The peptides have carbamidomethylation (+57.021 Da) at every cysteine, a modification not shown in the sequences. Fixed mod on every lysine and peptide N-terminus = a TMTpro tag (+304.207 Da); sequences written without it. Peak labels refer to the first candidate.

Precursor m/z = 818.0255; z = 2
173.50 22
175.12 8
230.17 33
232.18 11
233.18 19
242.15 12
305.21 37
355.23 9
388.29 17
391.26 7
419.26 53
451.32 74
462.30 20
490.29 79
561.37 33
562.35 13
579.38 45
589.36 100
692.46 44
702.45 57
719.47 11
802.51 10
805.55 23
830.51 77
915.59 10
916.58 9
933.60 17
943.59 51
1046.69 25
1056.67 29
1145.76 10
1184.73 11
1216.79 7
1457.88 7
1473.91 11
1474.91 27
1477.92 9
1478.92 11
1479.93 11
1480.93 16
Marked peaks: 451.32 = y1 +K, 579.38 = y2 +Q, 692.46 = y3 +L, 805.55 = y4 +L, 933.60 = y5 +Q, 1046.69 = y6 +L, 1145.76 = y7 +V, 1216.79 = y8 +A, 419.26 = b1 +N, 490.29 = b2 +A, 589.36 = b3 +V, 702.45 = b4 +L, 830.51 = b5 +Q, 943.59 = b6 +L, 1056.67 = b7 +L, 1184.73 = b8 +Q, 562.35 = y2-NH3, 916.58 = y5-NH3, 391.26 = a1, 462.30 = a2, 561.37 = a3, 802.51 = a5, 915.59 = a6, 242.15 = internal LQ, 355.23 = internal LQL, 305.21 = intact tag
Leading candidate: NAVLQLLQK (99%)
Matched intensity: 80%
Bond coverage: 8 of 8
Protein: Pleckstrin homology-like domain family B member 1 (Phldb1, Q63312)
Precursor neutral mass: 1634.036 Da

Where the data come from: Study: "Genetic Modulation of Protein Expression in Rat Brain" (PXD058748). The material is from Rattus norvegicus. Sample conditions: material: whole brain. Digestion was done with trypsin. Data were collected with HCD fragmentation on Orbitrap Fusion.